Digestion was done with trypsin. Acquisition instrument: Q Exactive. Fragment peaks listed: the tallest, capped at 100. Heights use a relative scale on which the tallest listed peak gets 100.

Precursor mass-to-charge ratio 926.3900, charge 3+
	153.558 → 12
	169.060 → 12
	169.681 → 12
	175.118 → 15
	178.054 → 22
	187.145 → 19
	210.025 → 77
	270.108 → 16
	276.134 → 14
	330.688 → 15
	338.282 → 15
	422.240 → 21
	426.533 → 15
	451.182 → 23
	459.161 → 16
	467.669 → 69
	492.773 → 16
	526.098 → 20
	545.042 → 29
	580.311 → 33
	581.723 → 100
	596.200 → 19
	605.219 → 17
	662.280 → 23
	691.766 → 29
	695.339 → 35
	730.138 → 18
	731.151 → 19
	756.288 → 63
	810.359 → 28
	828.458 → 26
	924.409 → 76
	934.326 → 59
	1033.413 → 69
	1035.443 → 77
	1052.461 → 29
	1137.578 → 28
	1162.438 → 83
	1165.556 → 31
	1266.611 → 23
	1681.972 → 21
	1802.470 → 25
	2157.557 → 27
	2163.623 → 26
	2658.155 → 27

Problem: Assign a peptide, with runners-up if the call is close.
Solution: DGQDHHEDVEYGETLQNDDGTFQK
Match confidence: 99%

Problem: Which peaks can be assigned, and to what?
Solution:
ion	m/z
y3	422.240
y5	580.311
y6	695.339
y7	810.359
y8	924.409
y9	1052.461
y10	1165.556
y11	1266.611
b8	934.326
b8++	467.669
b9	1033.413
b10	1162.438
b10++	581.723
b12++	691.766
b13++	756.288
y9-NH3	1035.443
b8-NH3++	459.161
int(FQ)	276.134
int(YGET)	451.182

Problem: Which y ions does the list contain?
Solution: y3, y5, y6, y7, y8, y9, y10 and y11.

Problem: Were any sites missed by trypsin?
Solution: None present.